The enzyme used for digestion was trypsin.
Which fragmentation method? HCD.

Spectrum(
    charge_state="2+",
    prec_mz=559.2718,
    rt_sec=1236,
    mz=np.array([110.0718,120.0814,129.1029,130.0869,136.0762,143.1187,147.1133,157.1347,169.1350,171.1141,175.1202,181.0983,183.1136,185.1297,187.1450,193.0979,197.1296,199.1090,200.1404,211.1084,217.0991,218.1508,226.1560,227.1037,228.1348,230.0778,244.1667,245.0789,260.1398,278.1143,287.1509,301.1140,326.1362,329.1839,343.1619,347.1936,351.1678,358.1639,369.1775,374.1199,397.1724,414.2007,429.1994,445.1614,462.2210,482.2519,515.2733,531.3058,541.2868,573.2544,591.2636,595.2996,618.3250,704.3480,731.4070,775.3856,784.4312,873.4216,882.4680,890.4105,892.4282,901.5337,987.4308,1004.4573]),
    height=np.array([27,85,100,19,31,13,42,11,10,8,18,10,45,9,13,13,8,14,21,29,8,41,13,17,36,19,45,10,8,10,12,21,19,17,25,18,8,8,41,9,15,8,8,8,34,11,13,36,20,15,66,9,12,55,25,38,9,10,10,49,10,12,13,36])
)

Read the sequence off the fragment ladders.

The precursor has m/z 559.2718 and charge 2+, which gives a neutral mass of 1116.529 Da.

y series, read from the C-terminus, beginning at water plus a proton (19.018):
y1 147.1133: +128.0955 = K
y2 218.1508: +71.0375 = A
y3 347.1936: +129.0428 = E
y4 462.2210: +115.0274 = D
y5 591.2636: +129.0426 = E
y6 704.3480: +113.0844 = L/I
y7 775.3856: +71.0376 = A
y8 890.4105: +115.0249 = D
y9 1004.4573: +114.0468 = N
Remainder from the last y ion to MH+: 113.08 = L/I

The b series goes from the N-terminus, and its starting value is a proton (1.007):
b2 228.1348: +227.1275 = a gap consistent with A + R, or L/I + N, or Q + V
b3 343.1619: +115.0271 = D
b4 414.2007: +71.0388 = A

The peptide in the match is LNDAIEDEAK, at 1116.530 Da by calculation. The masses do not tell L from I, so that choice is not read from the ladders.

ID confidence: firm
Fragment annotation:
m/z 147.1133: y1
m/z 218.1508: y2
m/z 347.1936: y3
m/z 462.2210: y4
m/z 591.2636: y5
m/z 704.3480: y6
m/z 775.3856: y7
m/z 890.4105: y8
m/z 1004.4573: y9
m/z 228.1348: b2
m/z 343.1619: b3
m/z 414.2007: b4
m/z 129.1029: y1-H2O
m/z 130.0869: y1-NH3
m/z 329.1839: y3-H2O
m/z 573.2544: y5-H2O
m/z 987.4308: y9-NH3
m/z 211.1084: b2-NH3
m/z 326.1362: b3-NH3
m/z 397.1724: b4-NH3
m/z 200.1404: a2
m/z 157.1347: int(AI-CO)
m/z 185.1297: int(AI)
m/z 230.0778: int(ND)
m/z 245.0789: int(ED)
m/z 301.1140: int(NDA)
m/z 358.1639: int(IED)
m/z 374.1199: int(EDE)
m/z 429.1994: int(DAIE)
m/z 445.1614: int(EDEA)